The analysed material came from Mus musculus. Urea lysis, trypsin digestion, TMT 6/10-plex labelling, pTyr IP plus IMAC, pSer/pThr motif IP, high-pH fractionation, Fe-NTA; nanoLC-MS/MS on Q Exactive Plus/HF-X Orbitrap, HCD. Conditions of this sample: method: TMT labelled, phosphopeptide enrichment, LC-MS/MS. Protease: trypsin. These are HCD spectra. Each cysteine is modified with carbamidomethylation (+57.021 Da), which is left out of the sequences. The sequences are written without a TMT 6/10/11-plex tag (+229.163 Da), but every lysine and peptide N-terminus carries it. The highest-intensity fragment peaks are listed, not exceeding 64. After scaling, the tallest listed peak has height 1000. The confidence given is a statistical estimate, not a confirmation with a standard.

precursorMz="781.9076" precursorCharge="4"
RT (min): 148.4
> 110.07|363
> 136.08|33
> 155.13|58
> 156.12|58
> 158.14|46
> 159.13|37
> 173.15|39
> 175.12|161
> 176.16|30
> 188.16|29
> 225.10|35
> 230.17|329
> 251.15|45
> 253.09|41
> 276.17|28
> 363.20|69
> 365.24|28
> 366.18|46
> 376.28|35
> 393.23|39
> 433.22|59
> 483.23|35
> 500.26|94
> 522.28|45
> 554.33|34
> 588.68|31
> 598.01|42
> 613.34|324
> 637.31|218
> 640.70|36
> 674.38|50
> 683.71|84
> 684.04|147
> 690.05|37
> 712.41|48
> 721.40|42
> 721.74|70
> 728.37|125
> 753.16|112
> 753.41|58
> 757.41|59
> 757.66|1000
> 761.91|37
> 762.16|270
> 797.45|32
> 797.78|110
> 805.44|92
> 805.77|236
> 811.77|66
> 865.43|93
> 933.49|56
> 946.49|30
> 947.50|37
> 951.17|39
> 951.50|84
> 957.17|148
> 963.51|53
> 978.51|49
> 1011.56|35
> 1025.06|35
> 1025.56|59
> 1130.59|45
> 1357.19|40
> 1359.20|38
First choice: YEDIKS(ph)KEEQELHDIHSTR (0.99)
Mods: phosphorylation on S6; Precursor mass error: +5.3 ppm; Explained intensity: 40%; Cleavages seen: 12 of 18; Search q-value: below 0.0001; From protein: Neuronal membrane glycoprotein M6-a (Gpm6a, P35802); Protein positions: 251-269; Observed mass: 3123.601 Da; Order not shown by the fragments: I4-K5, S6-E11
Ions assigned:
y1+ 175.12
y2+ 276.17
y3+ 363.20
y4+ 500.26
y5+ 613.34
y6+ 728.37
y7+ 865.43
y7++ 433.22
y8+ 978.51
b1+ 393.23
b2+ 522.28
b3+ 637.31
b5++ 554.33
b12++ 1130.59
y4-NH3+ 483.23
b11-H3PO4++ 1025.06
a1+ 365.24
p-H3PO4++++ 757.41
internal LHD 366.18
internal KS(ph)KE 1011.56
imm(H) 110.07
imm(Y) 136.08
intact tag 230.17
b11-H3PO4++ 13C 1025.56